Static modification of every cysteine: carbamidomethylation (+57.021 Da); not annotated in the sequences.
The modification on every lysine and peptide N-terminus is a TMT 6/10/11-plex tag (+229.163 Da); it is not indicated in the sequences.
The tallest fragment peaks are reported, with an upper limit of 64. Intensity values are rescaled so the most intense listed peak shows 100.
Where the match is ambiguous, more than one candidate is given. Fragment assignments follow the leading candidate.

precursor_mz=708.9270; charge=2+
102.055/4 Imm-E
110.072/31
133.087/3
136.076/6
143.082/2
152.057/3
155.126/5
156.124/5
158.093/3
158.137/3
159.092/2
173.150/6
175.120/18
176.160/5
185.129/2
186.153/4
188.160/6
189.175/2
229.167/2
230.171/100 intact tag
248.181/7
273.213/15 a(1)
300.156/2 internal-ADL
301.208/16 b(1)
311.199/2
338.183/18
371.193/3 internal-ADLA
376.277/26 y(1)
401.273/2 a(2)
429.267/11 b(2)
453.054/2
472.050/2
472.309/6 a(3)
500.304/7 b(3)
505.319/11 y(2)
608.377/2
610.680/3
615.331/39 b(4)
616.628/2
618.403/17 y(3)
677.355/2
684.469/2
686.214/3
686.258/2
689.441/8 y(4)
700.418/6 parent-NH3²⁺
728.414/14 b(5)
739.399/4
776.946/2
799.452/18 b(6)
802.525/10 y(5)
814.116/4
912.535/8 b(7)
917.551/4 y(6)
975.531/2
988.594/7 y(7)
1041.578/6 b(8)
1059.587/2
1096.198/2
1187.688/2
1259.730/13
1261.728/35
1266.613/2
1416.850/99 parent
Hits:
1. AQADLALEK | 99%
Theoretical neutral mass: 1415.8390 Da
Bonds covered: 8 of 8
Protein: Nuclear mitotic apparatus protein 1 (NUMA1, Q14980)
Precursor neutral mass: 1415.839 Da
Order not fixed by the main ion series: none

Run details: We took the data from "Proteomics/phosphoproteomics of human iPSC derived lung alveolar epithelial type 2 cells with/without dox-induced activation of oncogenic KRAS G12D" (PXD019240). The biological source of the sample is Homo sapiens. The proteins had been digested by trypsin. Source instrument: Q Exactive HF-X. The software merged each recognised isotope cluster into one peak at charge 1.